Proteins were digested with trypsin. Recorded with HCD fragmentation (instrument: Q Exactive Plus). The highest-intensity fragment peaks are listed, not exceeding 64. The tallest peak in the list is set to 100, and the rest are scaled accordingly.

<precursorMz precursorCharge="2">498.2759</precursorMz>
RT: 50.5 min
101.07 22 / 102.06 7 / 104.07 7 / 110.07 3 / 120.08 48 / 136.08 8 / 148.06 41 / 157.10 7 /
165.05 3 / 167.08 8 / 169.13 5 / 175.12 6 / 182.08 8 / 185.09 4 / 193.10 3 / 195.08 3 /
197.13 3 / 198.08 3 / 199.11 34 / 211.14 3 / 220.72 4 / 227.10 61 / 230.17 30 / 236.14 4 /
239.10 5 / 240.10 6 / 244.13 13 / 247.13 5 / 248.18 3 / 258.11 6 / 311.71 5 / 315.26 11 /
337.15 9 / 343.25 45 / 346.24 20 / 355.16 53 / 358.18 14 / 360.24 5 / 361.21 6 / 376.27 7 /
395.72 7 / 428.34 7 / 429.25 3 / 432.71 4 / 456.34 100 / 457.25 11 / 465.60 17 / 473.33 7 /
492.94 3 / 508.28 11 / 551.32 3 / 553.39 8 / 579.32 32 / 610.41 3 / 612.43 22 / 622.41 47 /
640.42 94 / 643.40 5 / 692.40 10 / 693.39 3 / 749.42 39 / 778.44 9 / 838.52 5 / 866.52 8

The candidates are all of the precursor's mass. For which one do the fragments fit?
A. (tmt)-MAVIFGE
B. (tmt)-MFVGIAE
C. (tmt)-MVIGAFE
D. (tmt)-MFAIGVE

Choice D ((tmt)-MFAIGVE).

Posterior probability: 0.98
Peak assignments:
102.06 → E immonium
120.08 → F immonium
148.06 → y_1
230.17 → tag ion
247.13 → y_2
361.21 → b_1
508.28 → b_2
551.32 → a_3
579.32 → b_3
692.40 → b_4
749.42 → b_5